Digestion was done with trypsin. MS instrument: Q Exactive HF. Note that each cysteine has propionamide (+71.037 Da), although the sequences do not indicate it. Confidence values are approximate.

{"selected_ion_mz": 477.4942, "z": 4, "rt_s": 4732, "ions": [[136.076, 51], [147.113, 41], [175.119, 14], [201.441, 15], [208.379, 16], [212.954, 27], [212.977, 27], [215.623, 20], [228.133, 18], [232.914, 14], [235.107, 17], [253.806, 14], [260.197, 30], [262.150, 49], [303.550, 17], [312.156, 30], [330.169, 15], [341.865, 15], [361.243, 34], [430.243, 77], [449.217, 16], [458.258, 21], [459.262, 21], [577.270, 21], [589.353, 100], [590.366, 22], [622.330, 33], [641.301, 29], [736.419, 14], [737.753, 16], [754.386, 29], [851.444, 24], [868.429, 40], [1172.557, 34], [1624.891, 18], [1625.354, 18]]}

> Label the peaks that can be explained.
y1 +K (147.113) | y2 +I (260.197) | y3 +T (361.243) | y5 +LD (589.353) | y6 +F (736.419) | y7 +D (851.444) | b2 +LN (228.133) | b5 +EHF (641.301) | b6 +L (754.386) | b7 +N (868.429) | y4-H2O (458.258) | b10-H2O++ (577.270)

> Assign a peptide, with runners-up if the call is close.
LNEHFLNTSDFLDTIK (confidence 0.99)

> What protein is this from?
Isocitrate dehydrogenase [NADP], mitochondrial (IDH2, Q04467), residues 427 to 442.